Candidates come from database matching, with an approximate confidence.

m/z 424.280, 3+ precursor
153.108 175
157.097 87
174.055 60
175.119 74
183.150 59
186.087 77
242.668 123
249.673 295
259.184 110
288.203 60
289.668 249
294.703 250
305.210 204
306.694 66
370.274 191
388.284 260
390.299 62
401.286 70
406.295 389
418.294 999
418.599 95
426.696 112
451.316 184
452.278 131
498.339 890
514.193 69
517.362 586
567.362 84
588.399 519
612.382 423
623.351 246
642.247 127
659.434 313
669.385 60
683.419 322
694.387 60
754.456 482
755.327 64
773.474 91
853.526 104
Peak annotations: 175.119: y1 +R, 288.203: y2 +L, 401.286: y3 +L, 498.339: y4 +P, 249.673: y4++, 612.382: y5 +N, 306.694: y5++, 683.419: y6 +A, 754.456: y7 +A, 853.526: y8 +V, 418.294: b1 +(itraq8)-I, 517.362: b2 +V, 588.399: b3 +A, 659.434: b4 +A, 773.474: b5 +N, 390.299: a1, 418.599: p-NH3+++, 186.087: internal AN, 305.210: intact tag
Possible peptides:
- (itraq8)-IVAANPLLR | 90%
Bond coverage: 8 of 8
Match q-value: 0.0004
Protein: Nuclear pore complex protein Nup153 (PHATRDRAFT_43752, B7FTC3)
Observed mass: 1269.818 Da

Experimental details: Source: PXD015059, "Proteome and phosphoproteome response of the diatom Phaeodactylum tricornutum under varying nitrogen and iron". The sample derives from Phaeodactylum tricornutum. Sample conditions: material: cells. The peptides result from digestion with trypsin. Source instrument: LTQ Orbitrap Velos.